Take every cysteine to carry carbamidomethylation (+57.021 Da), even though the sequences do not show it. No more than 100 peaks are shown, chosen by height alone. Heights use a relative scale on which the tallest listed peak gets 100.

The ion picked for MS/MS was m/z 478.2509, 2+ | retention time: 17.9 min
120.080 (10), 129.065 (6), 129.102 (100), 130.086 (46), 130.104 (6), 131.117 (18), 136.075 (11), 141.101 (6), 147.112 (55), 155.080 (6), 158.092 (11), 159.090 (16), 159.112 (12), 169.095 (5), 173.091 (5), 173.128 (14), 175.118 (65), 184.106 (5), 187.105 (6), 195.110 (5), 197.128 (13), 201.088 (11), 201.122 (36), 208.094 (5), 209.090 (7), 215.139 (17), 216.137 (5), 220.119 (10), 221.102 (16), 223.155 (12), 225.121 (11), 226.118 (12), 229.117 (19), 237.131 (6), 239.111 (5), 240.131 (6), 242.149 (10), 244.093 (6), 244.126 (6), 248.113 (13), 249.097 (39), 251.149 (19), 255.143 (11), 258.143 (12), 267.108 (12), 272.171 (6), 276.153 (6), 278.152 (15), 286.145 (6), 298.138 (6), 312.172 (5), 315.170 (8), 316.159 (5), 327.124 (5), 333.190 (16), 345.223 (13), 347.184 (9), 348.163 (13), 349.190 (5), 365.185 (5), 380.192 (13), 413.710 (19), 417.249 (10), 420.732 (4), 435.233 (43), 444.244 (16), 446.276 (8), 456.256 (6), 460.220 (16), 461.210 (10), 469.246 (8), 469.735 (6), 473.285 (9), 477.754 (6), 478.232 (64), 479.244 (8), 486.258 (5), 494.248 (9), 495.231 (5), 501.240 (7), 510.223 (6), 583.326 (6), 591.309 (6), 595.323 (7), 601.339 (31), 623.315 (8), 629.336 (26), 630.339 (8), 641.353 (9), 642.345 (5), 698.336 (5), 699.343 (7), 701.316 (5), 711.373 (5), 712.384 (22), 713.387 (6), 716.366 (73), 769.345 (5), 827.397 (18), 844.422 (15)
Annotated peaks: y(1)-H2O 129.102, y(1)-NH3 130.086, y(1)-H2O 13C 130.104, y(1) 147.112, immonium W 159.090, a(2) 216.137, b(2)-H2O 226.118, b(2) 244.126, y(2)-NH3 316.159, y(2) 333.190, y(6)²⁺ 420.732, y(3) 446.276, p-H2O²⁺ 469.246, p-NH3²⁺ 469.735, b(4) 510.223, y(4) 583.326, b(5) 623.315, y(5) 712.384, y(5) 13C 713.387
Sequence: DKEHLWK
ID confidence: fairly confident, 85%
Close rivals: QHVFPAEK, doubtful, 10%
The fragments do not clearly separate these candidates.
Modified residues: none; Formula: C44H66N12O12; Monoisotopic mass: 954.4923 Da; Bonds covered: 6 of 6; Residues whose order the peaks leave open: none

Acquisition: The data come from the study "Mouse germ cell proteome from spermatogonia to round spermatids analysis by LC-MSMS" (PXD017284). The sample under study is from Mus musculus. Protease used: trypsin. Which instrument and fragmentation? Q Exactive HF and HCD.